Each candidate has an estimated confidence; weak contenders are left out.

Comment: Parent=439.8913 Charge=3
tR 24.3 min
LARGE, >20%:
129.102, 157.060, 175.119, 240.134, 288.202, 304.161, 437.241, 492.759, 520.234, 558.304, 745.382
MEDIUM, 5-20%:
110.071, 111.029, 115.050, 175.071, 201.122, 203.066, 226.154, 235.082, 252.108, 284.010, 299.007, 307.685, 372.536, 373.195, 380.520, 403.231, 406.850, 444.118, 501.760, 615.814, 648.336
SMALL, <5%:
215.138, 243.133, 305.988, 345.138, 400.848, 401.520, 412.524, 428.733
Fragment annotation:
- 175.119: y1 +R
- 304.161: y2 +E
- 520.234: y4 +SE
- 648.336: y5 +K
- 745.382: y6 +P
- 373.195: y6²⁺
- 437.241: y7²⁺ +K
- 501.760: y8²⁺ +E
- 558.304: y9²⁺ +I
- 372.536: y9³⁺
- 615.814: y10²⁺ +D
- 203.066: b2 +SD
- 252.108: y4-NH3²⁺
- 428.733: y7-NH3²⁺
- 492.759: y8-H2O²⁺
- 175.071: a2
- 215.138: int. IE-CO
- 226.154: int. KP
- 243.133: int. IE
Sequence: SDIEKPKSEER [99%]
Modifications: none
Formula: C54H92N16O22
Cleavages seen: 9 of 10
Taxon: Homo sapiens

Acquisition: The sample analysed here came from Homo sapiens. Proteins were cut into peptides with trypsin. Note that fragmentation was by HCD.